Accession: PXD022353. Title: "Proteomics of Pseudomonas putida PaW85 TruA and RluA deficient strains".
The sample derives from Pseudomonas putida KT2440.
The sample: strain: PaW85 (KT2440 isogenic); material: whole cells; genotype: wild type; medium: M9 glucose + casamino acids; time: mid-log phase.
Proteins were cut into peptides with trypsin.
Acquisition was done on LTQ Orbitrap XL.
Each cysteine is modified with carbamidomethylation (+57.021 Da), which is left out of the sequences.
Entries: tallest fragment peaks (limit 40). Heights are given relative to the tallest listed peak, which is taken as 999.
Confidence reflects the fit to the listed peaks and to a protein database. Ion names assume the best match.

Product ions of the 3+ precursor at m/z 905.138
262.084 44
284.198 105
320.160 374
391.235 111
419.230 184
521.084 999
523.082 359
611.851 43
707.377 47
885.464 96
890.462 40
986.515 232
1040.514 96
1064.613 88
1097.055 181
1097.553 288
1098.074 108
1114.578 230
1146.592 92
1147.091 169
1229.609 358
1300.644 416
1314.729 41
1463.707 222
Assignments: 284.198 (b3), 707.377 (b12 2+), 885.464 (y7), 986.515 (y8), 1040.514 (y9-NH3), 1064.613 (b10), 1097.553 (y10-NH3), 1114.578 (y10), 1229.609 (y11), 1300.644 (y12), 1463.707 (y13)
Leading candidate: LGIVKEHTSVWYADGATYADYLLK [0.90]
Formula: C127H189N29O37 | Calculated mass: 2712.3799 Da | Matched intensity: 44% | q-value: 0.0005 | Neutral mass: 2712.392 Da